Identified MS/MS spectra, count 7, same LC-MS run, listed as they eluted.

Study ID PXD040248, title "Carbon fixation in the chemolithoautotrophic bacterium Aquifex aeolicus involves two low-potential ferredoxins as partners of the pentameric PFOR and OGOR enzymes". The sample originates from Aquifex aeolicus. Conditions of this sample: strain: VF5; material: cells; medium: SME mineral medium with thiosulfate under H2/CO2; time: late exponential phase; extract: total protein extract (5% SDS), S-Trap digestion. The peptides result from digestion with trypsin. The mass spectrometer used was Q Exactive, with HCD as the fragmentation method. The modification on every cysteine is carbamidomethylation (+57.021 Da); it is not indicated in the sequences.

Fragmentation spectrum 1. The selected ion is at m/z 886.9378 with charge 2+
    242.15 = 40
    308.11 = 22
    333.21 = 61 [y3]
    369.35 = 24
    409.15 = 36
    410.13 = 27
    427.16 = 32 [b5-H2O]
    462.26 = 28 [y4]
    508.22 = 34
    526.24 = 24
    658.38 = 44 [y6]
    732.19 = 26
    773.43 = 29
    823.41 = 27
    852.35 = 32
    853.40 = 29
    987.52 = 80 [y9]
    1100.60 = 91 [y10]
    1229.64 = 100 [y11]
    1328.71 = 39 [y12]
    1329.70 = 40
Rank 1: ENGGSVELTNNPVESVK
Confidence in the match: 0.90
Error: +1.3 ppm; Matched intensity: 55%; Species: Aquifex aeolicus; Precursor neutral mass: 1771.861 Da

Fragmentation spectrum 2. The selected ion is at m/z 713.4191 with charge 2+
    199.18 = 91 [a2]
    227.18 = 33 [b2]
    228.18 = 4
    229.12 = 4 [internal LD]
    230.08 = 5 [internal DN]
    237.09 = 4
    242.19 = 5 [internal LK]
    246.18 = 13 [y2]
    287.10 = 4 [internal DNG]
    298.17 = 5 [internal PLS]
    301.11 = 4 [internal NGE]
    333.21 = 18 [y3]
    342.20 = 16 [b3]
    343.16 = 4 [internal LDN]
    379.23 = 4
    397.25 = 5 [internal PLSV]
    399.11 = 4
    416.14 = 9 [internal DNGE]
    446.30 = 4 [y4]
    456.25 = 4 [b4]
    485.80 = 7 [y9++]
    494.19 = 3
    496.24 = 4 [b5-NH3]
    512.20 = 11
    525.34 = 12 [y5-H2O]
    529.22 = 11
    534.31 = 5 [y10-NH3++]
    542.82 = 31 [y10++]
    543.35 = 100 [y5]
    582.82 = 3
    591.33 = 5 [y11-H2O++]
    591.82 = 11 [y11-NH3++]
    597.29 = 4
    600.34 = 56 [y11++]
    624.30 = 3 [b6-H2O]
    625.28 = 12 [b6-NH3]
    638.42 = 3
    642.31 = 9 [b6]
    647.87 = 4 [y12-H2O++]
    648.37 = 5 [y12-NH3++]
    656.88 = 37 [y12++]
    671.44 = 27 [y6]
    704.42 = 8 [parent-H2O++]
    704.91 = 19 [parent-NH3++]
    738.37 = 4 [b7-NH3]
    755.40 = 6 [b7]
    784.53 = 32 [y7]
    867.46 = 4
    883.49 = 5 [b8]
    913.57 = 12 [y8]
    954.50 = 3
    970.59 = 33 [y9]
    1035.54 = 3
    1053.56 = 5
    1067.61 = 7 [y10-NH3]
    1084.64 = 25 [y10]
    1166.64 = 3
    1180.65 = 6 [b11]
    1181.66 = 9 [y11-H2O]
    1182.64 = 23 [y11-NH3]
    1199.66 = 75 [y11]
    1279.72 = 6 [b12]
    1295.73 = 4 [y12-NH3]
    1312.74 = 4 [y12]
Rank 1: LLDNGELKPLSVK
Confidence in the match: 0.99
Error: -0.2 ppm; Matched intensity: 92%; Species: Aquifex aeolicus; Precursor neutral mass: 1424.824 Da

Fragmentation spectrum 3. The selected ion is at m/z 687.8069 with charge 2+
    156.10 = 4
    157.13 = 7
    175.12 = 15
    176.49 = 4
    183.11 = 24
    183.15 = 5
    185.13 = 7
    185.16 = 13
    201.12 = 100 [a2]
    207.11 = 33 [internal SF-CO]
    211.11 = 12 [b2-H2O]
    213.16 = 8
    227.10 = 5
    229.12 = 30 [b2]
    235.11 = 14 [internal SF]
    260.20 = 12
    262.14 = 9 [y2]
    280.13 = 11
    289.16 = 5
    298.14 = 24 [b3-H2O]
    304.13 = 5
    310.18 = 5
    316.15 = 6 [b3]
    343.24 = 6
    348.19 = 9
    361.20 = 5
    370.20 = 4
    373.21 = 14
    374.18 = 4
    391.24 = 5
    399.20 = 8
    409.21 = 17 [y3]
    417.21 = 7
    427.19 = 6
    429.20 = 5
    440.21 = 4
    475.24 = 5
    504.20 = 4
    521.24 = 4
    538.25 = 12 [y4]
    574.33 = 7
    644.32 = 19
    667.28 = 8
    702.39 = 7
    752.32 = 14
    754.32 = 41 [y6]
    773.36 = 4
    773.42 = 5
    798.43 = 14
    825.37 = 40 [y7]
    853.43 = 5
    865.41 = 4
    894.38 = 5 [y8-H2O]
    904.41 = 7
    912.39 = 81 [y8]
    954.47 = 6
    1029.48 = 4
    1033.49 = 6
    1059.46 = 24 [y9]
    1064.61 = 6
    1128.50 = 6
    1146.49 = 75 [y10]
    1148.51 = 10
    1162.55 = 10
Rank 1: EVSFSASEEFDK
Confidence in the match: 0.99
Error: +0.4 ppm; Matched intensity: 59%; Species: Aquifex aeolicus; Precursor neutral mass: 1373.599 Da

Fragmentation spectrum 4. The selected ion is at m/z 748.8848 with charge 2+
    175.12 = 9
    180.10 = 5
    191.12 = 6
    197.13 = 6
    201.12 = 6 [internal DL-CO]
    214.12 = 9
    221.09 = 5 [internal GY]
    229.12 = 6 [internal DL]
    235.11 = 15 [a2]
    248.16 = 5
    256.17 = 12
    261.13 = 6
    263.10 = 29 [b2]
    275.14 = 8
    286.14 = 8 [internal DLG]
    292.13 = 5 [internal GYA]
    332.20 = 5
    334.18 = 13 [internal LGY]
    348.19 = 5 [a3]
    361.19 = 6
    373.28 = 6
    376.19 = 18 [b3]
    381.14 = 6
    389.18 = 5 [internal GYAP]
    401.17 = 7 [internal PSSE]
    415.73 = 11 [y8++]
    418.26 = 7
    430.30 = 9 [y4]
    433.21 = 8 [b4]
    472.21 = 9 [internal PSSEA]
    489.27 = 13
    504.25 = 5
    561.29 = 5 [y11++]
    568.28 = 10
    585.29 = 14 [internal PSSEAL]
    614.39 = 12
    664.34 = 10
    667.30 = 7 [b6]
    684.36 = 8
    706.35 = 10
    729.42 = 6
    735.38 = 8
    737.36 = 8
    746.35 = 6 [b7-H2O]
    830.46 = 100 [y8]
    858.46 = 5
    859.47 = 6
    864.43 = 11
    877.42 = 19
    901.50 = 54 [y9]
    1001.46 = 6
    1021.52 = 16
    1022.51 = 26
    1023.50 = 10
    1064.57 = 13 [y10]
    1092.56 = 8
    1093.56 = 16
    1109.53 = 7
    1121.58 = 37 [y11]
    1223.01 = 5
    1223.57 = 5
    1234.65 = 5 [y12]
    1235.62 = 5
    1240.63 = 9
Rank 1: FDLGYAPSSEALVK
Confidence in the match: 0.90
Error: -0.5 ppm; Matched intensity: 54%; Species: Aquifex aeolicus; Precursor neutral mass: 1495.755 Da

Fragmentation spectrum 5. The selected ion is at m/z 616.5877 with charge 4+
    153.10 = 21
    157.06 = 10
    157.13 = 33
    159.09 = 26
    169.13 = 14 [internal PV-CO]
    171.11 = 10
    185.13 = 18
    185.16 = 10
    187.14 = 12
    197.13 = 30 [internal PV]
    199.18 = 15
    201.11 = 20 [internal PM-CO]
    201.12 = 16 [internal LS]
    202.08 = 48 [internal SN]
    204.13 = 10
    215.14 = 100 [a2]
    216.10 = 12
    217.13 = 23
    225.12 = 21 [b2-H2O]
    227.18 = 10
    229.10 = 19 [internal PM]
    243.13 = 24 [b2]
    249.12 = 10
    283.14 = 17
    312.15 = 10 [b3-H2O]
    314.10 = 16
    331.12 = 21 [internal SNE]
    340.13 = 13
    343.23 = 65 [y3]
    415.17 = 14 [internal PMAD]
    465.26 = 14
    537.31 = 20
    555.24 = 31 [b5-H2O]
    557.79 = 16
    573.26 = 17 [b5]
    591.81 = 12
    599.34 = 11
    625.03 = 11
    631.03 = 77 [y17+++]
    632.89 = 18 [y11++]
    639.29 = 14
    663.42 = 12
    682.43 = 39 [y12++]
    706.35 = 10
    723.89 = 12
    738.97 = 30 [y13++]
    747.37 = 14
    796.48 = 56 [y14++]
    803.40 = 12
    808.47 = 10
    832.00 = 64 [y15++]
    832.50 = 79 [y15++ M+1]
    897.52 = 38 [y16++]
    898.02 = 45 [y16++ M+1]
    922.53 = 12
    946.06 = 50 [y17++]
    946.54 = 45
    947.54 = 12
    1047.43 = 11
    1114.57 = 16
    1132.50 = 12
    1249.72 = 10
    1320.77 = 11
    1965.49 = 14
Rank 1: ELSNEPMADLVVRPVDNLKPVK
Confidence in the match: 0.90
Error: +0.6 ppm; Matched intensity: 62%; Species: Aquifex aeolicus; Precursor neutral mass: 2462.322 Da

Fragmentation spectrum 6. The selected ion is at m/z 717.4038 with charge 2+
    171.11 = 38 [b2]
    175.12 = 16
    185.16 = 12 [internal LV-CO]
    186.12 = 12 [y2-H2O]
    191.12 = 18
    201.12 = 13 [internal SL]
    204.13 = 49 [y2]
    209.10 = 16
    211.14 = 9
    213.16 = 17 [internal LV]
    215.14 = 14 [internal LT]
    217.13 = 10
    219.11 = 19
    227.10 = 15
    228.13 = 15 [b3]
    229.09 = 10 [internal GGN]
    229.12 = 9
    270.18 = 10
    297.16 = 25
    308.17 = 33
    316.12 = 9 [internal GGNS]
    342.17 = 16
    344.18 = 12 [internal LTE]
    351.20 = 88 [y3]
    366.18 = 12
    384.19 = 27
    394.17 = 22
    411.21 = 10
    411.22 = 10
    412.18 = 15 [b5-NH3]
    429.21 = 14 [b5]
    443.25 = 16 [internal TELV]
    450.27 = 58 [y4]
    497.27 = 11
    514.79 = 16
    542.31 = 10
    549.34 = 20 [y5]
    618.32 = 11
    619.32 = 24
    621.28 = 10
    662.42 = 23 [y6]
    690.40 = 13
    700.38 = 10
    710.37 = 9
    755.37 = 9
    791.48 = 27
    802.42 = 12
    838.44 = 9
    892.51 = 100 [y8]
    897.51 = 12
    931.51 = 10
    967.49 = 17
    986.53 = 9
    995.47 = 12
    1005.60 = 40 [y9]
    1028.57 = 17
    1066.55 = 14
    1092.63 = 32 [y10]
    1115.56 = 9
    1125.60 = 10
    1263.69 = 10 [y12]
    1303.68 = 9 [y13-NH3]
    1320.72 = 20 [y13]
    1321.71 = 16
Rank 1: LGGNSLTELVVFGK
Confidence in the match: 0.99
Error: +0.3 ppm; Matched intensity: 53%; Species: Aquifex aeolicus; Precursor neutral mass: 1432.793 Da

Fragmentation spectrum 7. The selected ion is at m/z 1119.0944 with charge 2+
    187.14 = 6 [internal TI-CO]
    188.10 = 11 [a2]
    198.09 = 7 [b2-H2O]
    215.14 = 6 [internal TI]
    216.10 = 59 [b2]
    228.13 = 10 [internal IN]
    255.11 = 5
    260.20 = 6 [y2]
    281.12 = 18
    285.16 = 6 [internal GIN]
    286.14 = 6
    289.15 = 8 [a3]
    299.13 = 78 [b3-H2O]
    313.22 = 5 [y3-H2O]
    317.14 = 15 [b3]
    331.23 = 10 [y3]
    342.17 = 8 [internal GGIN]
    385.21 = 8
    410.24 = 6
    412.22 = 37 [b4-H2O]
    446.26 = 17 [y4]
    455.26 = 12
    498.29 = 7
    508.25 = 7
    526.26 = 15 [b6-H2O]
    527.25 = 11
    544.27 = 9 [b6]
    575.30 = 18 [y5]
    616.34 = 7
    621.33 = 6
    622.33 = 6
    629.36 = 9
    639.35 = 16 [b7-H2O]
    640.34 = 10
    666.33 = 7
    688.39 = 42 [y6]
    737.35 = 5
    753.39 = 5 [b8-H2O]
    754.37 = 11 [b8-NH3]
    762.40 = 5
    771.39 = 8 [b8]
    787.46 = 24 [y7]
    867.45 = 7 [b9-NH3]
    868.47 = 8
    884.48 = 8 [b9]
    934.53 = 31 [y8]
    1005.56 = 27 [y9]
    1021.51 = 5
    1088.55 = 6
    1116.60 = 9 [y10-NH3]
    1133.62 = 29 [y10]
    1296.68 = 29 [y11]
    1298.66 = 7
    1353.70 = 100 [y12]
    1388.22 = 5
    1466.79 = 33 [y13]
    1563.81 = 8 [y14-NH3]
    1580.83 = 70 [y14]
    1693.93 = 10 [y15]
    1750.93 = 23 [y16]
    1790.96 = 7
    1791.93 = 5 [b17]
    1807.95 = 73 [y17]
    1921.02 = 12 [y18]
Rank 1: NTTIGGINLGYQAFVLEDAIK
Confidence in the match: 0.99
Error: +0.1 ppm; Matched intensity: 84%; Species: Aquifex aeolicus; Precursor neutral mass: 2236.174 Da